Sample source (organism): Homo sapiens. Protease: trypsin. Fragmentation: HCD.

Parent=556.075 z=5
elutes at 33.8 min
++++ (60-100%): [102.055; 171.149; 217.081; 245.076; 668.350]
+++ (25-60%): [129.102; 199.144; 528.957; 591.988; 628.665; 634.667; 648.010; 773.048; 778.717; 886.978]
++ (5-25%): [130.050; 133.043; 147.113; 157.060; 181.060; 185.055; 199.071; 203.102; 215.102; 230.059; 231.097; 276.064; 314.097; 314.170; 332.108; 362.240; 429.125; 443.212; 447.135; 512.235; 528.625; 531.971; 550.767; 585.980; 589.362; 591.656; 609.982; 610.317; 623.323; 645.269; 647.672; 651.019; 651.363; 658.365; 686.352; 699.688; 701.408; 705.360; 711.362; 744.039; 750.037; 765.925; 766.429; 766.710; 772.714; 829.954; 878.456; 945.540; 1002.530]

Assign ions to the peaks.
[(102.055, "imm E"), (129.102, "y(1)-H2O"), (147.113, "y(1)"), (171.149, "a(2)"), (199.144, "b(2)"), (314.097, "int DES-H2O"), (314.170, "b(3)"), (332.108, "int DES"), (362.240, "y(3)"), (443.212, "b(4)"), (447.135, "int DESD"), (512.235, "b(5)-H2O"), (589.362, "y(5)"), (591.656, "y(15)+++"), (591.988, "y(15)+++ isotope"), (634.667, "y(16)+++"), (645.269, "b(6)"), (668.350, "y(17)+++"), (701.408, "y(12)++"), (711.362, "y(18)+++"), (765.925, "y(13)++"), (766.429, "y(13)++ isotope"), (778.717, "y(20)+++"), (829.954, "y(14)++"), (878.456, "y(15)-NH3++"), (886.978, "y(15)++"), (945.540, "y(8)")]

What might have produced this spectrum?
VVDESDETENQEEKAKENLNLSKK
Match confidence: near certain
Alternatives: none found

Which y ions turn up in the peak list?
y1, y3, y5, y8, y12, y13, y14, y15, y16, y17, y18 and y20.

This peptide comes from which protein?
WD repeat and HMG-box DNA-binding protein 1 (WDHD1, O75717), residues 1086 to 1109.

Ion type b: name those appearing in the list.
b2, b3, b4 and b6.

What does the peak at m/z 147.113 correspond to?
The peak at m/z 147.113 is y(1): the last residue (K), charge 1+.